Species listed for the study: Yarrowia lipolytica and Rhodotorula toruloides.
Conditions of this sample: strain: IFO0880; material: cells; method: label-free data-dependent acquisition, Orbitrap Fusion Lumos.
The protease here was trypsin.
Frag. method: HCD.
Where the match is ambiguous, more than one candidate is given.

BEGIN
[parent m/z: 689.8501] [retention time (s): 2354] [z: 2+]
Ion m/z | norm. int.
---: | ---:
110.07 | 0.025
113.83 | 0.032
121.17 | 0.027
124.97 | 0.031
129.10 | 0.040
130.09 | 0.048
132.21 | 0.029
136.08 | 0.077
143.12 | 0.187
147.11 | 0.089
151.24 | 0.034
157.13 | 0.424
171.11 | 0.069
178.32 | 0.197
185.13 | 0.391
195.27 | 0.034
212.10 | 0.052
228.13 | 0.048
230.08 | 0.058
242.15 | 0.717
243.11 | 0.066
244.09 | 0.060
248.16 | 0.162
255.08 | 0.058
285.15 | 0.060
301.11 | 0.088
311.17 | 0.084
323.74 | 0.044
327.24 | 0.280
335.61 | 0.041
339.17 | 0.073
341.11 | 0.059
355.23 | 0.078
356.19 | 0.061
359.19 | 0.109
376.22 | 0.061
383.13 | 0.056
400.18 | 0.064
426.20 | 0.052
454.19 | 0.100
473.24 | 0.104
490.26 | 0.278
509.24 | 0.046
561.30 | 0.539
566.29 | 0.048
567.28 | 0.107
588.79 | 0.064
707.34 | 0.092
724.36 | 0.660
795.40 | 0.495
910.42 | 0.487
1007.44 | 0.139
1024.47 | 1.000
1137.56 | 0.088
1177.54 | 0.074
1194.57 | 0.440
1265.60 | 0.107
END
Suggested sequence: LAGLNDAYANQTK
How sure: 99%
Error: -2.3 ppm | Matched intensity: 87% | Bonds covered: 12 of 12 | Measured neutral mass: 1377.686 Da | Residues the ladder does not order: none
Explained peaks:
147.11 → y1
248.16 → y2
376.22 → y3
490.26 → y4
561.30 → y5
724.36 → y6
795.40 → y7
910.42 → y8
1024.47 → y9
1137.56 → y10
1194.57 → y11
1265.60 → y12
185.13 → b2
242.15 → b3
355.23 → b4
129.10 → y1-H2O
130.09 → y1-NH3
359.19 → y3-NH3
473.24 → y4-NH3
707.34 → y6-NH3
1007.44 → y9-NH3
1177.54 → y11-NH3
588.79 → y11-H2O^2
566.29 → b6-H2O
567.28 → b6-NH3
157.13 → a2
327.24 → a4
143.12 → int(GL-CO)
171.11 → int(GL)
228.13 → int(LN)
230.08 → int(ND)
243.11 → int(NQ)
285.15 → int(GLN)
301.11 → int(NDA)
356.19 → int(AGLN)
400.18 → int(GLND)
136.08 → Y immonium